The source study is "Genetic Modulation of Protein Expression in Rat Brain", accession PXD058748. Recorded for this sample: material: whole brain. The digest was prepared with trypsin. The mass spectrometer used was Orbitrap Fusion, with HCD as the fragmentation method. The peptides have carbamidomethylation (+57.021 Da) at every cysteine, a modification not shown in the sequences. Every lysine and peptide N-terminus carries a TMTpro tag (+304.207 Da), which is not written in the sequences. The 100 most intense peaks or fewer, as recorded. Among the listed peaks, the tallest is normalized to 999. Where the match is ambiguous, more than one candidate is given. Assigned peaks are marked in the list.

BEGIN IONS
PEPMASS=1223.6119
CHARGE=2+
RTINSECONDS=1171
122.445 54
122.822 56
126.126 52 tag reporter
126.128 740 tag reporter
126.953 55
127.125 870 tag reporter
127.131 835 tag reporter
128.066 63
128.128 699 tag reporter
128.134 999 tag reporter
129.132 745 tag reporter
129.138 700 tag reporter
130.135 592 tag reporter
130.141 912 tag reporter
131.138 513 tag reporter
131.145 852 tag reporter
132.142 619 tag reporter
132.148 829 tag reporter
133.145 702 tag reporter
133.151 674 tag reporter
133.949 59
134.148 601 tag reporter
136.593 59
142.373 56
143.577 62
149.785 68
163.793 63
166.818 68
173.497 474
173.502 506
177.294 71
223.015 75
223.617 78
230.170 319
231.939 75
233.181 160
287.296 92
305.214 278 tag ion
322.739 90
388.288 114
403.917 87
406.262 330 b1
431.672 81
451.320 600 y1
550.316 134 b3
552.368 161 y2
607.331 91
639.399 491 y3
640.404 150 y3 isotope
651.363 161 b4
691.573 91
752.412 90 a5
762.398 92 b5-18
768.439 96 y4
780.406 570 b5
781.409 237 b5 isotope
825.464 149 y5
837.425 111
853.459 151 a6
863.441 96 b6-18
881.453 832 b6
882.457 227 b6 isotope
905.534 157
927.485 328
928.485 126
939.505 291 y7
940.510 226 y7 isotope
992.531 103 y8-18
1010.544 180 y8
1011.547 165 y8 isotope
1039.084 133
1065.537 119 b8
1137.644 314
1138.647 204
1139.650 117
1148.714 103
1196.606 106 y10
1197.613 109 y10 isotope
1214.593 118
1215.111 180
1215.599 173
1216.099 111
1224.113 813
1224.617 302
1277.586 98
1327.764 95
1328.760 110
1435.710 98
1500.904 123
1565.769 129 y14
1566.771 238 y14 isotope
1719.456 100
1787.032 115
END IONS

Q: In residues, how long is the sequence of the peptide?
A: The peptide has 20 residues.

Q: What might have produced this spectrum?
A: TSGTETPSANGEAGGGESTK
Confidence: 99%

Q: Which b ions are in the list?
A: b1, b3, b4, b5, b6 and b8.

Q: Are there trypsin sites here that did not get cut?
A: There are none.